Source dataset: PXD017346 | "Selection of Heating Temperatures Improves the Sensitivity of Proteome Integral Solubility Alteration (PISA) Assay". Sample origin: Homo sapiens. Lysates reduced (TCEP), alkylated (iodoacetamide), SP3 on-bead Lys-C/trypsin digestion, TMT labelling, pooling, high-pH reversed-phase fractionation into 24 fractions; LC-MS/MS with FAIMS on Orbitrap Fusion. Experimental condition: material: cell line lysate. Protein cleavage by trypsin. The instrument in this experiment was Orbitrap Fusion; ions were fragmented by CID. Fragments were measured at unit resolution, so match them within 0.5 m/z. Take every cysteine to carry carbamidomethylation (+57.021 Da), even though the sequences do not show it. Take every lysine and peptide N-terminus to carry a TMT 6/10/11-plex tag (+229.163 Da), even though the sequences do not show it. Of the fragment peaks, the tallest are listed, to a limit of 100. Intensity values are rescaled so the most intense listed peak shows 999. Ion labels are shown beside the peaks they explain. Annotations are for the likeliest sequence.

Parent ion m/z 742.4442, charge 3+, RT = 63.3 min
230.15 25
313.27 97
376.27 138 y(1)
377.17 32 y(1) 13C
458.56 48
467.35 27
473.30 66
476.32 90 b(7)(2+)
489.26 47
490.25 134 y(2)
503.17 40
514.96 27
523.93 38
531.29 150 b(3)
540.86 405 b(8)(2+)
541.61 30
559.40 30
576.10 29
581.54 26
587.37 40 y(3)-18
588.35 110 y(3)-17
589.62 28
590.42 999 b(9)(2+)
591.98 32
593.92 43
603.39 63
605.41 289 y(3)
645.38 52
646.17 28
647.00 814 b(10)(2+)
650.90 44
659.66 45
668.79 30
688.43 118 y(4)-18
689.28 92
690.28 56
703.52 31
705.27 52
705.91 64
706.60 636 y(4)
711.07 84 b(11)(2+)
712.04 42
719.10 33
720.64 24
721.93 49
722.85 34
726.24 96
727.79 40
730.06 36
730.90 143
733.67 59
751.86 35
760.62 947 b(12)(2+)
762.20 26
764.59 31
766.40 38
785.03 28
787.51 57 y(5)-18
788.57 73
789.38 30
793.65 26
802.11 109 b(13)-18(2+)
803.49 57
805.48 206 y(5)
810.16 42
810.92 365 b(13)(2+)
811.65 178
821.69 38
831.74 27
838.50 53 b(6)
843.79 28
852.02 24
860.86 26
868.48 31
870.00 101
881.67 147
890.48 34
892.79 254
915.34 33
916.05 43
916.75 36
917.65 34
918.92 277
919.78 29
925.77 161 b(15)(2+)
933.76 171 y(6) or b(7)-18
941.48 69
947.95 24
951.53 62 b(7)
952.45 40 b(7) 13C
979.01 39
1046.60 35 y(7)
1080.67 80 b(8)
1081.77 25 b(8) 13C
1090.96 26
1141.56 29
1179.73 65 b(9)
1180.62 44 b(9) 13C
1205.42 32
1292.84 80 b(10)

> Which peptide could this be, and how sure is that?
SLTPPLIEVLQVTDNK
Estimated probability: 99%
Lower-ranked matches: none close

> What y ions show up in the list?
y1, y2, y3, y4, y5 and y7.

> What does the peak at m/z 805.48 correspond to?
m/z 805.48 is y(5): the last 5 residues (VTDNK), charge 1+.

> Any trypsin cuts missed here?
No, none.

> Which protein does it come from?
Protein kintoun (DNAAF2, Q9NVR5), residues 648 to 663.